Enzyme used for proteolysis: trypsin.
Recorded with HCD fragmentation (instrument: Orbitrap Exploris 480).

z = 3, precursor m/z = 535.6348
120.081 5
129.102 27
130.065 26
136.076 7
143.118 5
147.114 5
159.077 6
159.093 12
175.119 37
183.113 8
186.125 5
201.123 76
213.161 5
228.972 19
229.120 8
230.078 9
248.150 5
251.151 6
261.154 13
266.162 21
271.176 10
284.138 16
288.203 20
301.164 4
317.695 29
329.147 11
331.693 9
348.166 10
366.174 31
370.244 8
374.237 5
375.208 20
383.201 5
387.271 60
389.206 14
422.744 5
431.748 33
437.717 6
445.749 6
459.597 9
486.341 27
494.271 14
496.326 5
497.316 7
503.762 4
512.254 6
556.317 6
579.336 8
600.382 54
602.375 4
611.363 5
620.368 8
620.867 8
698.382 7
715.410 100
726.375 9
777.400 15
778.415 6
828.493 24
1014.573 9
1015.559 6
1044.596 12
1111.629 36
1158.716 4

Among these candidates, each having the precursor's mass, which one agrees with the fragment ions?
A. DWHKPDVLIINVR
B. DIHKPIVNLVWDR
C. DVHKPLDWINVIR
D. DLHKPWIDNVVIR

D

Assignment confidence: confident, 99%
Fragment annotation: 175.12 is y1; 288.20 is y2; 387.27 is y3; 486.34 is y4; 600.38 is y5; 715.41 is y6; 828.49 is y7; 1014.57 is y8; 1111.63 is y9; 556.32 is y9(2+); 620.37 is y10(2+); 459.60 is y11(3+); 229.12 is b2; 366.17 is b3; 494.27 is b4; 777.40 is b6; 389.21 is b6(2+); 445.75 is b7(2+); 271.18 is y2-NH3; 370.24 is y3-NH3; 698.38 is y6-NH3; 611.36 is y10-H2O(2+); 348.17 is b3-H2O; 201.12 is a2; 213.16 is internal VI; 230.08 is internal DN; 251.15 is internal LH; 266.16 is internal HK; 284.14 is internal PW; 329.15 is internal DNV; 512.25 is internal PWID; 159.09 is imm W; 620.87 is y10(2+) 13C